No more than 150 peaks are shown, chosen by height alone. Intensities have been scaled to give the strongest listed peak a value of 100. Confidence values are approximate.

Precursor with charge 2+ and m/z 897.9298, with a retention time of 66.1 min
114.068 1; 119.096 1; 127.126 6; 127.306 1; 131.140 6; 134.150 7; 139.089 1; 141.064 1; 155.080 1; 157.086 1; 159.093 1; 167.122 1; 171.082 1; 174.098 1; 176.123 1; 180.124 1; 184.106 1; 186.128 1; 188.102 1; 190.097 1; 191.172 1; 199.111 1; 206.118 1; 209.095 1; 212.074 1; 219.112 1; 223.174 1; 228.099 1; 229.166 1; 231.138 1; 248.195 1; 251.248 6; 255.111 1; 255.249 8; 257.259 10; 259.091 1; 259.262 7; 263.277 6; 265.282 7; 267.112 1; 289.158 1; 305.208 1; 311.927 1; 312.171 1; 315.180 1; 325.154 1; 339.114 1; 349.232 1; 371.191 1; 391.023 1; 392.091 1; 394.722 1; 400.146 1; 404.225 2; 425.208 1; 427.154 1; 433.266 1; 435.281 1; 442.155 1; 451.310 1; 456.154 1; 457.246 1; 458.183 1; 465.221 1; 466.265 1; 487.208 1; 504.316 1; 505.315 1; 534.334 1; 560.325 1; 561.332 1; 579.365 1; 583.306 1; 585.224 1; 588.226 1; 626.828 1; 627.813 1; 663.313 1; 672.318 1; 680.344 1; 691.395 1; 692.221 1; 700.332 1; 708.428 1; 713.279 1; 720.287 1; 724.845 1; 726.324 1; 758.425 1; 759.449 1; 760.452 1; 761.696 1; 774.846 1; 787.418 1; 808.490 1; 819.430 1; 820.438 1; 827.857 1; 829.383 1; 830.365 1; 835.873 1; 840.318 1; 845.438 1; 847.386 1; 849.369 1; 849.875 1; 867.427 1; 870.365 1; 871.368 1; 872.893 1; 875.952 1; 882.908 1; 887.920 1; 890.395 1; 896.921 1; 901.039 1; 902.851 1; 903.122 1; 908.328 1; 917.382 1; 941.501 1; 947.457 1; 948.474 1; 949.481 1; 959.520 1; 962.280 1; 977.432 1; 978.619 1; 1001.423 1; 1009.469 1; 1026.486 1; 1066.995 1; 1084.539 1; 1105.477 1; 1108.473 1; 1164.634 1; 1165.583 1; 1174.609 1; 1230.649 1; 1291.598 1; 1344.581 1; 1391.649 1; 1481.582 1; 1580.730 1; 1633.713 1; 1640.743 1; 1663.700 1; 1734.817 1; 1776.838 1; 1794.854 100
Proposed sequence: [TMTpro]-GAAWEEPSSGN[Deamidated]GTAR
Probability: 55%
Other contenders: something unlisted, probability 45%
Observed mass: 1793.845 Da
Identified fragments:
* 127.126 = reporter ion
* 131.140 = reporter ion
* 134.150 = reporter ion
* 159.093 = immonium W
* 404.225 = y4
* 433.266 = b2
* 504.316 = b3
* 505.315 = b3 isotope
* 663.313 = y7
* 819.430 = b5
* 820.438 = b5 isotope
* 829.383 = y9-H2O
* 830.365 = y9-NH3
* 847.386 = y9
* 948.474 = b6
* 949.481 = b6 isotope
* 1105.477 = y11
* 1344.581 = y13-H2O
* 1391.649 = b11
* 1794.854 = precursor

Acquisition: Material from Cricetulus griseus was analysed. Experimental condition: run type: fraction series; strain: CHO-K1 GS; material: cells; extract: tryptic peptides, high pH reversed-phase fraction; fraction: fraction 1. The protein sample was treated with trypsin for digestion. The instrument used was timsTOF Pro.